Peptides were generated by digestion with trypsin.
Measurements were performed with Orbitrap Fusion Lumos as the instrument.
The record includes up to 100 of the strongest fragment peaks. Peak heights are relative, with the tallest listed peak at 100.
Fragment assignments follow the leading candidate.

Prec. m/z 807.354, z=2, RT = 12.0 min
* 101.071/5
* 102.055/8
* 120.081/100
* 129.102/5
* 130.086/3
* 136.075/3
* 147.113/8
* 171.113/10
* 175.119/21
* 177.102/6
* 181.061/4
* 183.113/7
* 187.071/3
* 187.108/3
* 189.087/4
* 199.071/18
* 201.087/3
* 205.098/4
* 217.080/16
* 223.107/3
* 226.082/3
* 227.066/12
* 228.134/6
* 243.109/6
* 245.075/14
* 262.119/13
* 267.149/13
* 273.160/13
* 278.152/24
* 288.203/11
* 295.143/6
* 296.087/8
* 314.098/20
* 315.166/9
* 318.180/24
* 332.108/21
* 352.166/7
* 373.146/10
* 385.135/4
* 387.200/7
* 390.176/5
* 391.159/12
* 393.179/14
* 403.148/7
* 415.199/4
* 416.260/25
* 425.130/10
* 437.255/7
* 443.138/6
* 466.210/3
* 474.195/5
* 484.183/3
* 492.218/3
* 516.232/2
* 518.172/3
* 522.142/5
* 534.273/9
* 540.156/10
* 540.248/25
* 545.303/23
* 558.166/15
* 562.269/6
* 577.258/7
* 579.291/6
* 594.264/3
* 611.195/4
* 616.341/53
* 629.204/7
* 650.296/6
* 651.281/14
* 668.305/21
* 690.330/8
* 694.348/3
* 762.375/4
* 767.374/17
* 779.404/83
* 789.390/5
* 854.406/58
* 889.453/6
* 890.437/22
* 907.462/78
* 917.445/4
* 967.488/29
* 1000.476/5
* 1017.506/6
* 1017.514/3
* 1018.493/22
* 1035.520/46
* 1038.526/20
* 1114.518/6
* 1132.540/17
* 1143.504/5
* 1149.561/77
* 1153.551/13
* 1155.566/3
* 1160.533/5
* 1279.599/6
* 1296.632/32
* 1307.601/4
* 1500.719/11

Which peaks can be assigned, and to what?
y1 +K = 147.11, y2 +M = 278.15, y3 +D = 393.18, y4 +F = 540.25, y5 +Q = 668.31, y6 +V = 767.37, y7 +S = 854.41, y8 +L = 967.49, y9 +A = 1038.53, y10 +D = 1153.55, b2 +ED = 245.08, b3 +S = 332.11, y1-H2O = 129.10, y1-NH3 = 130.09, y5-H2O = 650.30, y5-NH3 = 651.28, b2-H2O = 227.07, b3-H2O = 314.10, b4-H2O = 443.14, b5-H2O = 558.17, b6-H2O = 629.20, a1 = 102.06, a2 = 217.08, internal SVQ = 315.17, internal QFD = 391.16, internal SEDA = 403.15, imm Q = 101.07, imm F = 120.08

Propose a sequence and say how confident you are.
EDSEDALSVQFDMK - very strong

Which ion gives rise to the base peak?
The signal at m/z 120.081 is annotated imm F: the immonium ion of phenylalanine.

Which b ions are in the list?
b2 and b3.

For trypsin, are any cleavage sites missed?
Count: 0.

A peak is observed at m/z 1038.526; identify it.
What appears at m/z 1038.526 is y9, namely the last 9 residues (ALSVQFDMK), charge 1+.